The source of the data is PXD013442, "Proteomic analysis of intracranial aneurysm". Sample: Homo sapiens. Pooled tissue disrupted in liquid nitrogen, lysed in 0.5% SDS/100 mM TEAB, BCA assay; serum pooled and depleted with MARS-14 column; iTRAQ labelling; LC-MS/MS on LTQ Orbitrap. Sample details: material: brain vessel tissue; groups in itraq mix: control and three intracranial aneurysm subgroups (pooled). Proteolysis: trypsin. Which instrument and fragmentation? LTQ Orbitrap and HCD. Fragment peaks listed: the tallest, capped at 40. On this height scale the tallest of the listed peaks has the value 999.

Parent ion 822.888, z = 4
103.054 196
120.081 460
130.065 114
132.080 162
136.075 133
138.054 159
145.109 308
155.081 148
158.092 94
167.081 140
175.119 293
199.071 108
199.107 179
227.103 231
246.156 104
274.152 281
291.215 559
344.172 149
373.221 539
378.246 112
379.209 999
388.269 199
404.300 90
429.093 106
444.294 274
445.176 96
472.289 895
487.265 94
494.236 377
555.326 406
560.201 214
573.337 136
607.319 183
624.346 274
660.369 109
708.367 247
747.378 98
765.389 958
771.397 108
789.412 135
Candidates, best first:
#1 [iTRAQ4plex]-EVVTSEDGSDC[Carbamidomethyl]PEAM[Oxidation]DLGTLSGIGTLDGFR [90%]
Calculated monoisotopic mass: 3287.4932 Da; Matched intensity: 74%; Source protein: Fibrinogen alpha chain (FGA, P02671); Protein's organism: Homo sapiens; Measured neutral mass: 3287.523 Da; Residues whose order the peaks leave open: D7-I23, G28-F29
Fragment ions: 175.119 -> y1, 379.209 -> y3, 494.236 -> y4, 607.319 -> y5, 708.367 -> y6, 765.389 -> y7, 274.152 -> b1, 373.221 -> b2, 472.289 -> b3, 573.337 -> b4, 660.369 -> b5, 789.412 -> b6, 158.092 -> y1-NH3, 747.378 -> y7-H2O, 555.326 -> b4-H2O, 771.397 -> b6-H2O, 246.156 -> a1, 444.294 -> a3, 199.107 -> int(PE-CO), 227.103 -> int(PE), 445.176 -> int(PEAM[Oxidation]), 560.201 -> int(PEAM[Oxidation]D), 120.081 -> imm(F), 145.109 -> intact tag